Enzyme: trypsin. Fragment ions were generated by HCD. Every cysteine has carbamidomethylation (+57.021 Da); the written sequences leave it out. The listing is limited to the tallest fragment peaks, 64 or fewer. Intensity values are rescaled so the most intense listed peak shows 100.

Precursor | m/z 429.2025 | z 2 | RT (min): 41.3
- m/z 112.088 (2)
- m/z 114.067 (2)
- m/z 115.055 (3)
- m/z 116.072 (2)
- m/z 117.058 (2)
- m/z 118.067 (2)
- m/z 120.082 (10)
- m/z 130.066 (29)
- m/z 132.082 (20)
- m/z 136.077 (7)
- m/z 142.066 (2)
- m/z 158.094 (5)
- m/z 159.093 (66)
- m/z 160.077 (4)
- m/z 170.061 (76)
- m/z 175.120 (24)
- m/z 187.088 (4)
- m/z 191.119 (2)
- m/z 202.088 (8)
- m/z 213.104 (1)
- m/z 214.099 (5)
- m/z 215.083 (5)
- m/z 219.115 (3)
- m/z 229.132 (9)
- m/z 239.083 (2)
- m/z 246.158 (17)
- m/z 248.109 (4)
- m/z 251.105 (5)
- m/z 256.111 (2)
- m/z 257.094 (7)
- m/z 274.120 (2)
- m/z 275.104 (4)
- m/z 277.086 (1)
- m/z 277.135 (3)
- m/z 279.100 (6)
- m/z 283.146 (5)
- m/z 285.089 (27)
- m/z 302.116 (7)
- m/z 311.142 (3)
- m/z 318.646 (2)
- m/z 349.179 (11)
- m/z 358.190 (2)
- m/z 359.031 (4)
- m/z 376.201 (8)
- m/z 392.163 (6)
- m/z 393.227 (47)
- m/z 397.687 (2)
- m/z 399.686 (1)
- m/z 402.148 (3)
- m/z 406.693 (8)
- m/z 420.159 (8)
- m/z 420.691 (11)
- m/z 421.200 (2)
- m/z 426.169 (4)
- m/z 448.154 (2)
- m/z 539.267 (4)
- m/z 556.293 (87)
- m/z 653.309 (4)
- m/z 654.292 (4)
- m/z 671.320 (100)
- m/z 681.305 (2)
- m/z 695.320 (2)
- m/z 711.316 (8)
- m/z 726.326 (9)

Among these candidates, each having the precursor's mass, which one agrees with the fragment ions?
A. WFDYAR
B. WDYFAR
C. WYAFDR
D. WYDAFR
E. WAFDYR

B; WDYFAR. The matched b and y ions number 3 for A, 6 for B, 2 for C, 3 for D and 2 for E.

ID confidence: 0.99
Labelled peaks:
112.088  immonium R-NH3
120.082  immonium F
136.077  immonium Y
158.094  y1-NH3
159.093  immonium W
175.120  y1
191.119  internal FA-CO
219.115  internal FA
229.132  y2-NH3
246.158  y2
251.105  internal DY-CO
274.120  a2
279.100  internal DY
283.146  internal YF-CO
302.116  b2
311.142  internal YF
376.201  y3-NH3
393.227  y3
420.691  parent-NH3++
426.169  internal DYF
539.267  y4-NH3
556.293  y4
653.309  y5-H2O
654.292  y5-NH3
671.320  y5